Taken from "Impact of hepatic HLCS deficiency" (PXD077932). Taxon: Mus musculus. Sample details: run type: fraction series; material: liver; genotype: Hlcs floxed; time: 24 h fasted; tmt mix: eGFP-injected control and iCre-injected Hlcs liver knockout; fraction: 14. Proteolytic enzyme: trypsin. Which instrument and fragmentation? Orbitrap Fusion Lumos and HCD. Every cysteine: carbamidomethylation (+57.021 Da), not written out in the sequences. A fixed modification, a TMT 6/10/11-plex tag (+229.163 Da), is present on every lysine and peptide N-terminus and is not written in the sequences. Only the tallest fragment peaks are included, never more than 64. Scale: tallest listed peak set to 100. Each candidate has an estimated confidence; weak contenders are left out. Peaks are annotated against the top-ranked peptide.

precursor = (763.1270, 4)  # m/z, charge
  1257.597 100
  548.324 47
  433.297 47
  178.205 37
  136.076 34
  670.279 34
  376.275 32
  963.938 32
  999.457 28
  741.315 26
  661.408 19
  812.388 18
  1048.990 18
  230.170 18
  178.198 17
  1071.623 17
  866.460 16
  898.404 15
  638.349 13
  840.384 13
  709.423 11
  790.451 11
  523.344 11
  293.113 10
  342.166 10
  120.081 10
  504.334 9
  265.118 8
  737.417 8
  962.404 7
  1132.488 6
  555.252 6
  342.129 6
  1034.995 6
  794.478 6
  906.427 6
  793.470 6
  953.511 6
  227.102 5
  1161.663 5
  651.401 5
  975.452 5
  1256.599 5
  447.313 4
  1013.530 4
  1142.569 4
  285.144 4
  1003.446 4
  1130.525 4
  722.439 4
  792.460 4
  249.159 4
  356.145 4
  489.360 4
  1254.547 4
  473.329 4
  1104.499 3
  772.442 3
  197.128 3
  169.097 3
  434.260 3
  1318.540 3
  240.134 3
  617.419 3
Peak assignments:
- F immonium, 120.081
- Y immonium, 136.076
- tag ion, 230.170
- int(YE-CO), 265.118
- int(YE), 293.113
- int(EDP), 342.129
- y1, 376.275
- y2, 433.297
- b2, 434.260
- y3, 548.324
- int(PRDAD), 555.252
- b4, 638.349
- y4, 661.408
- int(PRDADD), 670.279
- a5, 709.423
- b5, 737.417
- y5-H2O, 772.442
- y5, 790.451
- b6, 866.460
- b14++, 906.427
- y6, 953.511
- b15++, 963.938
- b16++, 999.457
- b7, 1013.530
- b17++, 1048.990
- b18++, 1130.525
- b8, 1142.569
- b9, 1257.597
Proposed sequence: GFGFVEFEDPRDADDAVYELDGK, probability 99%
PTMs: only the fixed ones; Molecular formula: C132[13C]8H203N29[15N]2O45; Explained intensity: 65%; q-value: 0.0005; Species: Mus musculus; Residues the ladder does not order: G1-F2, G3-F4, P10-D14